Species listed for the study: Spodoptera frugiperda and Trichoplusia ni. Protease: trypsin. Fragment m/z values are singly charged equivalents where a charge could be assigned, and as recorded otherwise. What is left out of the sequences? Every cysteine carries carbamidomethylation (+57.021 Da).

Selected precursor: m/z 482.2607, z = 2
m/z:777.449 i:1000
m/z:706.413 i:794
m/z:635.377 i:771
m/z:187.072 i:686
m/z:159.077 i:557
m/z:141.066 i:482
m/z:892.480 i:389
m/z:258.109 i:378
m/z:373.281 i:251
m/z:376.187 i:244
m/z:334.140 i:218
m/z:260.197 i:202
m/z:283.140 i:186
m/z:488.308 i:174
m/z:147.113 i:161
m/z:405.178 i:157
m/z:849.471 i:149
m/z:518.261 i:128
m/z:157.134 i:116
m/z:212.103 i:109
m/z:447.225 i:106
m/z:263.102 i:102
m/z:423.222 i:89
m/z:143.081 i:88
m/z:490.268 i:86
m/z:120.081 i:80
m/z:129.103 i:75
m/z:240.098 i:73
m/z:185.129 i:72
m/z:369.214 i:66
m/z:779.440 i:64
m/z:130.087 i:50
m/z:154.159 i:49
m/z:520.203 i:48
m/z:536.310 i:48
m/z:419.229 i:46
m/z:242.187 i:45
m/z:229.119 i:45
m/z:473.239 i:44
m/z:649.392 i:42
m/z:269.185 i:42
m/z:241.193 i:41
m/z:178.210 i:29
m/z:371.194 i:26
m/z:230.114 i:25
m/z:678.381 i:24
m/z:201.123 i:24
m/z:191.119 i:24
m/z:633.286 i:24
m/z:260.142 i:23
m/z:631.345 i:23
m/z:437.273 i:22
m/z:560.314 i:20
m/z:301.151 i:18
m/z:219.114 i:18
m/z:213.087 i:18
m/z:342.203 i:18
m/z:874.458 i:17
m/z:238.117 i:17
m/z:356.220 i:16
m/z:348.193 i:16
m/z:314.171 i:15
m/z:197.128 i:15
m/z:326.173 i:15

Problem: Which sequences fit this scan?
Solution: ADAAFDLLK, probability 0.99

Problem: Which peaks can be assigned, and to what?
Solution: y7 777.449, y6 706.413, y5 635.377, b2 187.072, a2 159.077, y8 892.480, b3 258.109, y3 373.281, FDL internal 376.187, AFD internal 334.140, y2 260.197, y4 488.308, y1 147.113, DAAF internal 405.178, AFDL internal 447.225, FD internal 263.102, AA internal 143.081, F immonium 120.081, y1-H2O 129.103, b3-H2O 240.098, y1-NH3 130.087, y2-H2O 242.187, DL internal 229.119, a3 230.114, DL-CO internal 201.123, AF-CO internal 191.119, AF internal 219.114, DLL internal 342.203

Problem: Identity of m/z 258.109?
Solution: m/z 258.109 is assigned as b3, that is, the first 3 residues (ADA), charge 1+.

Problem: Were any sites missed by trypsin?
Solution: None were missed.